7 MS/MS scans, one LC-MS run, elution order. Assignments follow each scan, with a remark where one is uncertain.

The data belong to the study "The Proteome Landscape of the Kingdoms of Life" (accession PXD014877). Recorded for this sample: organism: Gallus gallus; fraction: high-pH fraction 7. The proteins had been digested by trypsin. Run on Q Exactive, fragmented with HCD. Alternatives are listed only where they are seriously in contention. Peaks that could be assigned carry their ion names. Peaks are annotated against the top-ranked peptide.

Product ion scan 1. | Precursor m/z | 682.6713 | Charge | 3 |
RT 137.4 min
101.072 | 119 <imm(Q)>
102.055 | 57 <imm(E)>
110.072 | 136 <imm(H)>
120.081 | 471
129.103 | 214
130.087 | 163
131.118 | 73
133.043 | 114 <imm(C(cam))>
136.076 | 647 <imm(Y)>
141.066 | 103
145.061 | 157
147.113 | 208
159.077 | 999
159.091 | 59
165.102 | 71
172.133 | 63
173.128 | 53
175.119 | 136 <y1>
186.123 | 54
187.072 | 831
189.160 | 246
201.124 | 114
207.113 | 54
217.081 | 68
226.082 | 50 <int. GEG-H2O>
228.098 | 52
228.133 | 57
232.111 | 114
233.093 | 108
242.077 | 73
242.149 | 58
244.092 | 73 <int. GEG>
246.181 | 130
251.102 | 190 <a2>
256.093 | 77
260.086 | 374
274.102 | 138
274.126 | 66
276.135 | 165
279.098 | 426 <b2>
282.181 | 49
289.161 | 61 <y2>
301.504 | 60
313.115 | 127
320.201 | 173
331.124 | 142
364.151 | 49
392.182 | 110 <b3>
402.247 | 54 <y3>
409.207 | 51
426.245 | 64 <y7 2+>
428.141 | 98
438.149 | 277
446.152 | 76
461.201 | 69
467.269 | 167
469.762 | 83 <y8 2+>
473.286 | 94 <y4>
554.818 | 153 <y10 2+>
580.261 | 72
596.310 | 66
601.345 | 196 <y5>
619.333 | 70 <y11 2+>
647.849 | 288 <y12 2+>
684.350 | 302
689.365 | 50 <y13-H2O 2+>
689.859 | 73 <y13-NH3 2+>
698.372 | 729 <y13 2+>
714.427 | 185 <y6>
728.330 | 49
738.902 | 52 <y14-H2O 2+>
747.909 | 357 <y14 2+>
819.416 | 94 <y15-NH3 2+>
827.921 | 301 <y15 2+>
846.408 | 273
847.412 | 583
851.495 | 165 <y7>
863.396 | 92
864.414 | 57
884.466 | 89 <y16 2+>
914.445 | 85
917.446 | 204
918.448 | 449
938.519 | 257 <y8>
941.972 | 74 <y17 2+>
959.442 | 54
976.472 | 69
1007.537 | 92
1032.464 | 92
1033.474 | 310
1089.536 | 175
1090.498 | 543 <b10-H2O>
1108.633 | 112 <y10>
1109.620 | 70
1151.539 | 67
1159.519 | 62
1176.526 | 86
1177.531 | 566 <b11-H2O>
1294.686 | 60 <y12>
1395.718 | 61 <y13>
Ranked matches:
1. YDLC(+57.02)VTGEGLSHLQALNR, 99%
Calculated monoisotopic mass: 2045.0000 Da
Explained intensity: 41%
Peptide ends: one end was not made by the enzyme

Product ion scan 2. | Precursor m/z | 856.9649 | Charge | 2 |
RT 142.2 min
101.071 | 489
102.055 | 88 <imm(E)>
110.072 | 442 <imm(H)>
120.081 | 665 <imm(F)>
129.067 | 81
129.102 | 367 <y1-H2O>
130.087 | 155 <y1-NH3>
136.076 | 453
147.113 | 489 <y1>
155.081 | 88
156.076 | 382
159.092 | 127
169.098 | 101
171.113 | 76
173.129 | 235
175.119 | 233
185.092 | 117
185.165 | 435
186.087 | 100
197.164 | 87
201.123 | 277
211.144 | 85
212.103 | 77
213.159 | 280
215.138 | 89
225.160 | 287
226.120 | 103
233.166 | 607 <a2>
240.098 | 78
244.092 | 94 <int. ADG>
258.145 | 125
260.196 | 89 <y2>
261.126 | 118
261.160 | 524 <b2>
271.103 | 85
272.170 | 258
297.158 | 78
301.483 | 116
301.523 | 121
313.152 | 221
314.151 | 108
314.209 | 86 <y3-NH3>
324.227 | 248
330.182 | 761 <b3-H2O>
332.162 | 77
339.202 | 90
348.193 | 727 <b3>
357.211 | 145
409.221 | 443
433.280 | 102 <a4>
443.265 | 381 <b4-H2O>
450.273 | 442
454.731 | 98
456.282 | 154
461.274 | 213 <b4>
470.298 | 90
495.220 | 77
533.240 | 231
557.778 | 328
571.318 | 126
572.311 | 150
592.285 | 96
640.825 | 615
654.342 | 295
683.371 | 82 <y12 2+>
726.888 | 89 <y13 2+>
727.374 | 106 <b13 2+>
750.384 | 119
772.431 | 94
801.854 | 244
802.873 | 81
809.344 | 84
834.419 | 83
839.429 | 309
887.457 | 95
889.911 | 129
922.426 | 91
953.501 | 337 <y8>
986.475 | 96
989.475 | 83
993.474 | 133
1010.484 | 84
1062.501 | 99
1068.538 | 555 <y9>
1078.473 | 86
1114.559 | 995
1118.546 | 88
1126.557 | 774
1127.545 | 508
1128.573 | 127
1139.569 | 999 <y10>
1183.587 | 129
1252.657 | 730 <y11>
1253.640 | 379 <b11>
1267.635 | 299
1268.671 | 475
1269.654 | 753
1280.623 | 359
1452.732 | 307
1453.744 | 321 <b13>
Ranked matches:
1. IFSIIADGEIH(+57.02)EAIK, 45%
2. IFSIIADGE(+57.02)IHEAIK, 15%
3. IFSIIADGEIHE(+57.02)AIK, 10%
Too few site-determining ions to place the modification firmly.

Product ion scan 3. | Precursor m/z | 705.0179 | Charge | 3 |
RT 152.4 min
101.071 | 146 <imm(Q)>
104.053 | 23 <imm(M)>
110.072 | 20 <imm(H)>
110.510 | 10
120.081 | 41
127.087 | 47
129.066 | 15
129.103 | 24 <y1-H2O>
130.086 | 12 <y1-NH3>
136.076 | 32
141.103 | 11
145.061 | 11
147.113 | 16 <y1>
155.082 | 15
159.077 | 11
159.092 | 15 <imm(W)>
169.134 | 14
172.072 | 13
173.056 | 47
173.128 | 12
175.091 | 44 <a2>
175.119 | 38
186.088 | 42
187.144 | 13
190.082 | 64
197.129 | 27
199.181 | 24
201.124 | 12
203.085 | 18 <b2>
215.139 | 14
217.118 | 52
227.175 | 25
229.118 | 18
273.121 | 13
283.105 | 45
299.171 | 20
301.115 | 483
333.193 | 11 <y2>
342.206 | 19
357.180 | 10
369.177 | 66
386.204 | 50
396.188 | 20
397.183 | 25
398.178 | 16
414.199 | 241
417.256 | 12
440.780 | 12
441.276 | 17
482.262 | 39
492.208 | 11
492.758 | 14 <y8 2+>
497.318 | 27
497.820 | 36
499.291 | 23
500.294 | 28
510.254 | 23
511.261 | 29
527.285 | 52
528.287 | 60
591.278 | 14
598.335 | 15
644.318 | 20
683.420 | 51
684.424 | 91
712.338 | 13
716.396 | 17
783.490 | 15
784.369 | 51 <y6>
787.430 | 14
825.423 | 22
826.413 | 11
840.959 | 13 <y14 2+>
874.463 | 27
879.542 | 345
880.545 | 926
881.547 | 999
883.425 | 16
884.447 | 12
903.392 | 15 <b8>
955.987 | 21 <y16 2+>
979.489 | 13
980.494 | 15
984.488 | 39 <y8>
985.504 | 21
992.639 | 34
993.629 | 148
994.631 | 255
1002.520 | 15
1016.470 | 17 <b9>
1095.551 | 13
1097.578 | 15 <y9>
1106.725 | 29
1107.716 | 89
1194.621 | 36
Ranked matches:
1. AMDDGVK(+57.02)ELLTVGQEHWK, 35%

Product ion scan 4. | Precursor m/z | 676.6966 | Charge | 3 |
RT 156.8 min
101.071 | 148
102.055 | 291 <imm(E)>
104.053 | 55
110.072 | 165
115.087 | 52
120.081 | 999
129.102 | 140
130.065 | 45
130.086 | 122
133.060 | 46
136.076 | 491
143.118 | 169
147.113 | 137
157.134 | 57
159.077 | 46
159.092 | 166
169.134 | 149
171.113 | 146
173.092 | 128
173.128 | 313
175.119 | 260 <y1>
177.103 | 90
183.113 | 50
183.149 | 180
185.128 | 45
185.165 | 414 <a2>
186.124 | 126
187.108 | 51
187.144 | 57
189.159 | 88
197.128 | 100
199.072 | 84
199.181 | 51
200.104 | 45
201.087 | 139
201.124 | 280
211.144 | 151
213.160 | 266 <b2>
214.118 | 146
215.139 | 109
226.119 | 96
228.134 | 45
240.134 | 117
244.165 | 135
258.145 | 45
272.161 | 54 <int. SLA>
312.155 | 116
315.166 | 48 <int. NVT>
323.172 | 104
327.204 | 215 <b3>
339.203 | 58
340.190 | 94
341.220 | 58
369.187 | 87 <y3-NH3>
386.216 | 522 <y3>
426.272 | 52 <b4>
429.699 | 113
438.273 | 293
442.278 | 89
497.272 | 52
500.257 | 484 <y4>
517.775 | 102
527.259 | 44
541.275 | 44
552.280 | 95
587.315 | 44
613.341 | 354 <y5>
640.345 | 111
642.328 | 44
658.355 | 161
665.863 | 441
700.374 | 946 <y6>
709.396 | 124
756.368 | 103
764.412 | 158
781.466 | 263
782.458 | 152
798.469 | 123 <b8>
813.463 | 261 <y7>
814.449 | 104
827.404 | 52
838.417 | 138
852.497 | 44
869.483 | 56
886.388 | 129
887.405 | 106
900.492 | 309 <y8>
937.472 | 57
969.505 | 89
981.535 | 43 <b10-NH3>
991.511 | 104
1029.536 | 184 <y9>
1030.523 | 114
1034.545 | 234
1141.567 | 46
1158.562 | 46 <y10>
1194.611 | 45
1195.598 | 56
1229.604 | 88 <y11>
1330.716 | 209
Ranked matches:
1. IVNVTSLAAEESLSLNPNR picked at isotope +1, 99%
Calculated monoisotopic mass: 2026.0695 Da
Explained intensity: 33%

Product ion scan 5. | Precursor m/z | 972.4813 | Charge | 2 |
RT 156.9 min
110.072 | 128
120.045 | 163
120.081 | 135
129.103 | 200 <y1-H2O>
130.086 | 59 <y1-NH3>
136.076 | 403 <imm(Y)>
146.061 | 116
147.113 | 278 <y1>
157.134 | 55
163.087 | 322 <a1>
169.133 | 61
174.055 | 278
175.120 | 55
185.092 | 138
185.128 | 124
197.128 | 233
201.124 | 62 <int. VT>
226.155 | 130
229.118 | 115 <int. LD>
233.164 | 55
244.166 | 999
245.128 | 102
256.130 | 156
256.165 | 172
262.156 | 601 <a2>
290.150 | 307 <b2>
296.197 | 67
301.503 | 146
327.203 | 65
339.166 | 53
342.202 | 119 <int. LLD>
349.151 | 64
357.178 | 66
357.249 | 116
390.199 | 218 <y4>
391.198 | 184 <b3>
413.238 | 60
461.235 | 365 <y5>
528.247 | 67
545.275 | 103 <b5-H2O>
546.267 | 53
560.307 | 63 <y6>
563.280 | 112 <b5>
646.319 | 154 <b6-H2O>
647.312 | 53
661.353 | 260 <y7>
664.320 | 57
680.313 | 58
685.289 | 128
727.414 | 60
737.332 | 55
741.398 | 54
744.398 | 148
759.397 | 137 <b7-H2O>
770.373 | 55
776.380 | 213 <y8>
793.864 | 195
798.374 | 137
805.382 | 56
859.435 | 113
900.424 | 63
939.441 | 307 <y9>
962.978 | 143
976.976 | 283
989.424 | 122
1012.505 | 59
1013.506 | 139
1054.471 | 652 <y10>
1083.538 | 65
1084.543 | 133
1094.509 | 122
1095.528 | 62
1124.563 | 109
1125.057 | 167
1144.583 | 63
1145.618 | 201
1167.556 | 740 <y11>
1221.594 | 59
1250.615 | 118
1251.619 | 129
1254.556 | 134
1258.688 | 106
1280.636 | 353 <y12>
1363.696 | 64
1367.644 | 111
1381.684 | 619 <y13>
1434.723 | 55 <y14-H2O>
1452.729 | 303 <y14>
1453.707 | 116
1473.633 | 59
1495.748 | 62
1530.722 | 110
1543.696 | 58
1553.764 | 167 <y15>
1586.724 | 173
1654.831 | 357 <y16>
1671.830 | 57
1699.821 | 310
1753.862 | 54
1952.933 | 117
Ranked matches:
1. W(+3.99)VTTATLLDYDTVAGADK, 90%
Calculated monoisotopic mass: 1942.9524 Da
Explained intensity: 48%

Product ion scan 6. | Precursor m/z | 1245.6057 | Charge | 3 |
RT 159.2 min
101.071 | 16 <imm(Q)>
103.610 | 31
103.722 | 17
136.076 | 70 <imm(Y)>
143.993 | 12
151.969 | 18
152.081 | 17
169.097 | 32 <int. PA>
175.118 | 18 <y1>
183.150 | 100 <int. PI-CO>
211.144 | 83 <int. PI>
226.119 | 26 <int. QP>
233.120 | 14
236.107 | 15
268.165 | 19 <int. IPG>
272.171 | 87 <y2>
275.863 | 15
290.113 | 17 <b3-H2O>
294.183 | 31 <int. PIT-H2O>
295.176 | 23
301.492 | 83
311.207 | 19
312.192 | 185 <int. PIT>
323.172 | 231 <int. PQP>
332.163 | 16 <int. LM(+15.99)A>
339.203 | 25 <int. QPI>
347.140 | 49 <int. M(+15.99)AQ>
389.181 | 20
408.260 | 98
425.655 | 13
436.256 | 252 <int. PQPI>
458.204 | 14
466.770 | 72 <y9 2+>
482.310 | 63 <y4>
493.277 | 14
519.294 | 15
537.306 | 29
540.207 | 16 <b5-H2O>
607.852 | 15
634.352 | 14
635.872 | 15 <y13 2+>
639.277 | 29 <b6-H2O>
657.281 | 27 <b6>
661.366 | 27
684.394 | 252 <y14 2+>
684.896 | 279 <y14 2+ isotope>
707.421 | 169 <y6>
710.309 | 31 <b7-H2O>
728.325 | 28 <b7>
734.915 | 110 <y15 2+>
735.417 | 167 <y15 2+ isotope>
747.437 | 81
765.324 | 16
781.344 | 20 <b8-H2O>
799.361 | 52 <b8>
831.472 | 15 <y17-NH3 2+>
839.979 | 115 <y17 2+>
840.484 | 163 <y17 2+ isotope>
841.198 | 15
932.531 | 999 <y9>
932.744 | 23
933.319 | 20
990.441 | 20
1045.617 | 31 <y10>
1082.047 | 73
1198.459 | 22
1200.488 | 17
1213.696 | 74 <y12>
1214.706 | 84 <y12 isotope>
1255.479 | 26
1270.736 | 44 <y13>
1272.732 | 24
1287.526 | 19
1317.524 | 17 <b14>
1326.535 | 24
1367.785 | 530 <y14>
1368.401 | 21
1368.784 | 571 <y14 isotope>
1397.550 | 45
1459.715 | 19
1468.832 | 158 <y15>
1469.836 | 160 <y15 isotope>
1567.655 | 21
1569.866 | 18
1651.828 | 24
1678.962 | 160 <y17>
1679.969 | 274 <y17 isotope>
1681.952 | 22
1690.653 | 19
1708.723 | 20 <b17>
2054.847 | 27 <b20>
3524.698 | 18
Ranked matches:
1. GSYSYVAAGSSGN(+0.98)DYDLM(+15.99)AQPITPGPAIPGAPQPIPR picked at isotope +2, 85%
Calculated monoisotopic mass: 3731.7777 Da
Explained intensity: 84%

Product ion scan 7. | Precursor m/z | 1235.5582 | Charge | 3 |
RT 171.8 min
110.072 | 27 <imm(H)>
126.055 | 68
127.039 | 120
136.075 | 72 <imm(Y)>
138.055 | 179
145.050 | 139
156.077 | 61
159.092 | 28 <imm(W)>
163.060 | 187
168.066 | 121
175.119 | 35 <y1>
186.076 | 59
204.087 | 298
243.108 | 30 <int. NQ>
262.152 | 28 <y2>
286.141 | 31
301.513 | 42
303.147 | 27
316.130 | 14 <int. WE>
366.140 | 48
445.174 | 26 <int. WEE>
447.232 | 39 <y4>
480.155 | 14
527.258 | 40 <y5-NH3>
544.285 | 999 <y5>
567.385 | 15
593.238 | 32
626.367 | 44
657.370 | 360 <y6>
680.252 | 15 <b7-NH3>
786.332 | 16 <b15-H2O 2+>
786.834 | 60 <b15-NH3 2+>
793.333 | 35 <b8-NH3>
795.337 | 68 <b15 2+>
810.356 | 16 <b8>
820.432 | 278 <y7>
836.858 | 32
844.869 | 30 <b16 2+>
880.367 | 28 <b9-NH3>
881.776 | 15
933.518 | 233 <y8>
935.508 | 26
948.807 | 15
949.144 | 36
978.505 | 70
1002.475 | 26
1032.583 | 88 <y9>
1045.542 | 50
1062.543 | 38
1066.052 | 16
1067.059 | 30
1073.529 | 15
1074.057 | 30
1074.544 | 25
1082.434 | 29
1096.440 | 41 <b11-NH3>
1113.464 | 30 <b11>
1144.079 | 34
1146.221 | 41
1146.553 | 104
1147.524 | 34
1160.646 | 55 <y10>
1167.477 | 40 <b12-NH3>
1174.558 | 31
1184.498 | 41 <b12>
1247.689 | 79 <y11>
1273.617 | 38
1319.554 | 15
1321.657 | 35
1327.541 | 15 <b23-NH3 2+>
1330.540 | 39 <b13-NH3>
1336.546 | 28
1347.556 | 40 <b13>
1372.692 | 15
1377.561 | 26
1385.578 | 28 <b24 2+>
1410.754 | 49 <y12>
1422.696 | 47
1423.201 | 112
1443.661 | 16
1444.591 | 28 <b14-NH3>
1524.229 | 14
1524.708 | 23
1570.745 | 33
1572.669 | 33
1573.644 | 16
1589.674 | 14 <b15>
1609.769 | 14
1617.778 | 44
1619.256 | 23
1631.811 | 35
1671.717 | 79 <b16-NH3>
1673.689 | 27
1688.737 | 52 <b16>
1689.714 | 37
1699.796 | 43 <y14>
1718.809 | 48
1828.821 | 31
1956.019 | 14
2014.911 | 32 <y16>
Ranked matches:
1. QGMGHGELSSEAYNQVWEEC(+57.02)YSQVLYLPGQSR picked at isotope +2, 99%
Calculated monoisotopic mass: 3701.6515 Da
Explained intensity: 53%